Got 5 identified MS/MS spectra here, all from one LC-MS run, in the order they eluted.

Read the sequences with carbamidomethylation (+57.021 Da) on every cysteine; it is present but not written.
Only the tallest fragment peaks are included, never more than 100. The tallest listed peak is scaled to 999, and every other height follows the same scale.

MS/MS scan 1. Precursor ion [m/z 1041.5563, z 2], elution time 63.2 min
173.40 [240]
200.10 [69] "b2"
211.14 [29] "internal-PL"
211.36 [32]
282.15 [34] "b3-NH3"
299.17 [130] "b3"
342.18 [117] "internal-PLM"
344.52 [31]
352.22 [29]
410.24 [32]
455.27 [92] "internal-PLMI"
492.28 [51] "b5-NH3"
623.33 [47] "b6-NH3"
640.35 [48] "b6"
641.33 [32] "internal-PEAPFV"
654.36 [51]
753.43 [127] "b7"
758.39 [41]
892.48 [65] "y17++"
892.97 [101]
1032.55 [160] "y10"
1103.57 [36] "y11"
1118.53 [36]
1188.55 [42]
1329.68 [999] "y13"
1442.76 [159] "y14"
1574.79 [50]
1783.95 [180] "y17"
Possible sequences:
1. QAVPLMIPEAPFVGTGVEAR 0.90
Theoretical neutral mass: 2081.0979 Da
Residues whose order the peaks leave open: Q1-A2, P4-M6, P8-E9, P11-R20

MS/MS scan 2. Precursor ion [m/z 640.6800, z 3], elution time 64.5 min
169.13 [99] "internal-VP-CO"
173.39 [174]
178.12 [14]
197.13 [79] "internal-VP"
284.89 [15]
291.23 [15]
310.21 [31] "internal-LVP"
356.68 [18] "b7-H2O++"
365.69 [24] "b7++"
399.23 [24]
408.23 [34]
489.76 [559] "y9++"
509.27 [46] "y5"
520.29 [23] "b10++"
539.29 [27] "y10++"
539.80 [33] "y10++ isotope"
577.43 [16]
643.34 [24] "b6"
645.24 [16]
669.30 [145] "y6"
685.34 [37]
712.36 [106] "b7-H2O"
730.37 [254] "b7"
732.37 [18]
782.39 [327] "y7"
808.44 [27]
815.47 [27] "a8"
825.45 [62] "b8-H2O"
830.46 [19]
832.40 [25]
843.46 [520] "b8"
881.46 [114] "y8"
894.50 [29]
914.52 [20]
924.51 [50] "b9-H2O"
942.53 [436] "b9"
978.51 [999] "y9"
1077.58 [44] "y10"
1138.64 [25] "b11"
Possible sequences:
1. KATIDNSLVPVLCGSAFK 0.90
Theoretical neutral mass: 1919.0186 Da
Residues whose order the peaks leave open: K1-N6, G14-K18

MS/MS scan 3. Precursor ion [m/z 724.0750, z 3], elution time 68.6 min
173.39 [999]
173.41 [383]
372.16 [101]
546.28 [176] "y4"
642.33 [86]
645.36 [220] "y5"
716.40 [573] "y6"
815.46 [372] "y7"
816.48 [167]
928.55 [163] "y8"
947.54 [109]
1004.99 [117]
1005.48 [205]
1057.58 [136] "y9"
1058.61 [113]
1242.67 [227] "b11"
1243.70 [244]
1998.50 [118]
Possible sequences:
1. LLANPVIQTYEIVAVEELR 0.90
Theoretical neutral mass: 2169.2045 Da
Residues whose order the peaks leave open: L1-Y10, E16-R19

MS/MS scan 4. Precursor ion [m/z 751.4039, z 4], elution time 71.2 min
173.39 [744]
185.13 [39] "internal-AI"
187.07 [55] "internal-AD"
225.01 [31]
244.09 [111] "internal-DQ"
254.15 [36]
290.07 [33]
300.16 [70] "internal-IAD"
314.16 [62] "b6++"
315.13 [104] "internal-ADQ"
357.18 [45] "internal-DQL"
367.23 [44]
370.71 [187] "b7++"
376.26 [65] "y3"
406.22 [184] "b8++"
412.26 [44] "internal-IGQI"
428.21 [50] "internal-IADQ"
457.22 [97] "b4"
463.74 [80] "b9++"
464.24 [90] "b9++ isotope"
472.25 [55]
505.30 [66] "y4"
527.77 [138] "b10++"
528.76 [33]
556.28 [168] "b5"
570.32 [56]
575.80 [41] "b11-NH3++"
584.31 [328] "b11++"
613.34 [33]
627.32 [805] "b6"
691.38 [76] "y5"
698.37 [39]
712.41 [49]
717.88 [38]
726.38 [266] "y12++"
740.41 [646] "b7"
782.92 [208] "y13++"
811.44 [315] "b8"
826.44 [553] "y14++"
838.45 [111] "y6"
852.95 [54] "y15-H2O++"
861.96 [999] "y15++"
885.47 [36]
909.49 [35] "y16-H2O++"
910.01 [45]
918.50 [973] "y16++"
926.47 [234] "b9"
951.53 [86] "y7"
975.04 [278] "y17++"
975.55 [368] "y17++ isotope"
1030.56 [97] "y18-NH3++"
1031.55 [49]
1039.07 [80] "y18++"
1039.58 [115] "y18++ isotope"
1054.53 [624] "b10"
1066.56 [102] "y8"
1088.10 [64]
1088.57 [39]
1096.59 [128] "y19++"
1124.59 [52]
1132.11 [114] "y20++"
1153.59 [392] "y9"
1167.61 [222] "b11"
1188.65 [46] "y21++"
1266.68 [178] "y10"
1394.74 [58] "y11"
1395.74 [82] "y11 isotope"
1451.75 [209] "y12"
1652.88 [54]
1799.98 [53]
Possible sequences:
1. RANDVAIADQLLASIGQISDIFWETKK 0.99
Theoretical neutral mass: 3001.5873 Da
Residues whose order the peaks leave open: R1-D4, T25-K27

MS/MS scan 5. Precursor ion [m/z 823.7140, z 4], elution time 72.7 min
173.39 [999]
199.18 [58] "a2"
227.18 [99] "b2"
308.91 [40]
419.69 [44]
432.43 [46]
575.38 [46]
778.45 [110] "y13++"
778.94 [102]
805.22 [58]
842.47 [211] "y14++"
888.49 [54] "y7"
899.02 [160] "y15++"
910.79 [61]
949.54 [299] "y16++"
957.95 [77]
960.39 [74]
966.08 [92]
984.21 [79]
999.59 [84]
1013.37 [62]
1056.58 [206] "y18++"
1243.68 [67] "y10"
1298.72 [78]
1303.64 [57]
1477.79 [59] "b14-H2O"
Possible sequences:
1. LLILDEPTTALDVTIQAQILELLEDLKDR 0.90
Theoretical neutral mass: 3290.8225 Da
Residues whose order the peaks leave open: I3-L11, D12-V13, A17-I19, L20-L22, L23-R29

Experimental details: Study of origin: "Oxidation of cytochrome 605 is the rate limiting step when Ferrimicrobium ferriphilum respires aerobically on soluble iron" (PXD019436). The sample was sourced from Ferrimicrobium acidiphilum DSM 19497. The digestion used trypsin. The instrument in this experiment was Orbitrap Fusion; ions were fragmented by HCD.